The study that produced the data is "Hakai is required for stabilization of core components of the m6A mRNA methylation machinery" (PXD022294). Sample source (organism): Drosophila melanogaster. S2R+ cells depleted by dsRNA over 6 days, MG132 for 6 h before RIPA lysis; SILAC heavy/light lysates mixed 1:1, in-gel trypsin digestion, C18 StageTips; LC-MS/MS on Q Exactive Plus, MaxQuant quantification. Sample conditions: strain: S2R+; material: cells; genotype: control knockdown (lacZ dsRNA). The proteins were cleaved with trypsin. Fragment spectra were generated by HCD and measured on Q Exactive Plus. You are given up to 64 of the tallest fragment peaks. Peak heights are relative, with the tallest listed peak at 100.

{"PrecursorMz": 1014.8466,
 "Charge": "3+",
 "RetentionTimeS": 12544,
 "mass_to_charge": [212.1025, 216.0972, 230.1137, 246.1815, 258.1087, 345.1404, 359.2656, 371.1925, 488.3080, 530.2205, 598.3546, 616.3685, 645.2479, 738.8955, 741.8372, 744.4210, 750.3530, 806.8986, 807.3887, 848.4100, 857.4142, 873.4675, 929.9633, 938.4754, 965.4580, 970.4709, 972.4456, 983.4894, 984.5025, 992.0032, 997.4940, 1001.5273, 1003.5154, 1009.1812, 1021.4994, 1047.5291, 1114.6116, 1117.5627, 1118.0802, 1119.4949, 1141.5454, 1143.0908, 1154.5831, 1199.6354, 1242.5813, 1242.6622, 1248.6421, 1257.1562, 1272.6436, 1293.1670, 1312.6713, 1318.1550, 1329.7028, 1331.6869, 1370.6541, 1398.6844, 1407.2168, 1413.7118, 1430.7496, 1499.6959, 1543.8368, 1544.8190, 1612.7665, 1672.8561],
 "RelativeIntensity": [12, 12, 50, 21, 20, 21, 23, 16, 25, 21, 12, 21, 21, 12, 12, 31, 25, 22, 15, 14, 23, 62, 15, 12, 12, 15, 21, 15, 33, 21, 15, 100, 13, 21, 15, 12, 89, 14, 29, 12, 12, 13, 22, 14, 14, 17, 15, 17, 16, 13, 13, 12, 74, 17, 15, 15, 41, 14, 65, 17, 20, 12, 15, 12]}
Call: TQDNADLEQKVQELTSQLQEQQELVK
Match confidence: very strong, 99%
Could also be: none
Modified residues: none
Theoretical neutral mass: 3041.5153 Da
Error: +0.9 ppm
Cleavages seen: 17 of 25
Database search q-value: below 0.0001
From protein: Protein lava lamp (lva, Q8MSS1)
Residues the ladder does not order: T1-Q2, N4-A5, L7-Q12, V25-K26
Interpreted peaks: 1001.53 -> y8, 1114.61 -> y9, 1329.70 -> y11, 1430.75 -> y12, 873.47 -> y7, 230.11 -> b2, 1407.22 -> y24^2, 984.50 -> y8-NH3, 744.42 -> y6, 488.31 -> y4, 750.35 -> b13^2, 359.27 -> y3, 857.41 -> b15^2, 806.90 -> b14^2, 616.37 -> y5, 246.18 -> y2, 530.22 -> b5, 645.25 -> b6, 345.14 -> b3, 258.11 -> int. EQ, 1543.84 -> y13, 1257.16 -> y21^2, 1242.66 -> y10, 1499.70 -> b13, 371.19 -> int. LEQ, 1370.65 -> b12, 1612.77 -> b14, 1021.50 -> b18^2, 1248.64 -> y21-NH3^2, 1199.64 -> y20^2, 1413.71 -> y12-NH3, 848.41 -> b15-H2O^2, 1312.67 -> y11-NH3, 212.10 -> b2-H2O, 598.35 -> y5-H2O, 1141.55 -> b20-NH3^2, 741.84 -> b13-NH3^2, 938.48 -> y24^3, 216.10 -> int. SQ